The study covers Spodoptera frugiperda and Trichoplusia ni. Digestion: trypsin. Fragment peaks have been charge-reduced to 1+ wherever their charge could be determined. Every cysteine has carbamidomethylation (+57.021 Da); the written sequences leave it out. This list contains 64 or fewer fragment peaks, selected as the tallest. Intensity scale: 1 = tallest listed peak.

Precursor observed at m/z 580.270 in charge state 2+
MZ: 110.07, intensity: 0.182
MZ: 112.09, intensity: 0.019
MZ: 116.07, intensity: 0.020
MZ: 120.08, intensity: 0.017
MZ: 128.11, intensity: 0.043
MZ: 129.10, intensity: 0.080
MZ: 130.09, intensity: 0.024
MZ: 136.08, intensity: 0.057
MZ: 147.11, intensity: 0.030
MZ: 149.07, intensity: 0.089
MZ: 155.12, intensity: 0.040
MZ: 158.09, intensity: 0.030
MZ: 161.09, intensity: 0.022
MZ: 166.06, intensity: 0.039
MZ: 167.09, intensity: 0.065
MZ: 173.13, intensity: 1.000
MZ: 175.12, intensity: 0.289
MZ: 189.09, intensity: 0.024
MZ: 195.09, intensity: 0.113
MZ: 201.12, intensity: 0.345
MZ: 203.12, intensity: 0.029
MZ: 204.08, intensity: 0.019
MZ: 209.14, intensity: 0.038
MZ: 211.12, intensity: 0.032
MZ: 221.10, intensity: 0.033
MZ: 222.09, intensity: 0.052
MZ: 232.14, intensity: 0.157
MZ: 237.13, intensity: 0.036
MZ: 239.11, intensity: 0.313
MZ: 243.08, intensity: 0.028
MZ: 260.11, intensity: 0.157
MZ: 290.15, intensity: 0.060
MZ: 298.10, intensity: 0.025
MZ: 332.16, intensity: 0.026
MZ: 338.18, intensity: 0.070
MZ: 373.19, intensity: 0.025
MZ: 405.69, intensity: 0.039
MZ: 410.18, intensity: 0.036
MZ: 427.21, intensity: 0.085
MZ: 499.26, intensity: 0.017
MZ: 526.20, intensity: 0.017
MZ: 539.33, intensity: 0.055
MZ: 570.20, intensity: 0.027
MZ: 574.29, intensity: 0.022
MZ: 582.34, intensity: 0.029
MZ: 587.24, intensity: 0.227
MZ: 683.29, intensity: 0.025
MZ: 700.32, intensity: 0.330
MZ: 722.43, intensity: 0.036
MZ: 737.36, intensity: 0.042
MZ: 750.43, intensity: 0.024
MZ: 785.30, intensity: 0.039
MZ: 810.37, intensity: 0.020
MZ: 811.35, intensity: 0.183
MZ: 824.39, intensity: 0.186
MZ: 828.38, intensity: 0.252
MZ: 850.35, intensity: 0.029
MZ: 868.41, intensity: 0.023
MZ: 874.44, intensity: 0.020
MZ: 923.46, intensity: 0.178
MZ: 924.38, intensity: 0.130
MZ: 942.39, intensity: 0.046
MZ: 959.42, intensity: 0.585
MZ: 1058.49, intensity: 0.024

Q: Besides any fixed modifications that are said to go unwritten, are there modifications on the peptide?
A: Negative.

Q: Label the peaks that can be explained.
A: y1 +R at 175.12, y2 +D at 290.15, y3 +H at 427.21, y4 +C at 587.24, y5 +L at 700.32, y6 +Q at 828.38, y7 +M at 959.42, y8 +V at 1058.49, b2 +TV at 201.12, b3 +M at 332.16, y1-NH3 at 158.09, y3-NH3 at 410.18, y4-NH3 at 570.20, y5-NH3 at 683.29, y6-H2O at 810.37, y6-NH3 at 811.35, y6-H2O^2 at 405.69, y7-NH3 at 942.39, a2 at 173.13, int(MQ) at 260.11, int(CH) at 298.10, int(MQL) at 373.19, int(LCHD) at 526.20, imm. H at 110.07, imm. R-NH3 at 112.09

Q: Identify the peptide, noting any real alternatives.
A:
- TVMQLCHDR - 99%

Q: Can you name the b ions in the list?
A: b2 and b3.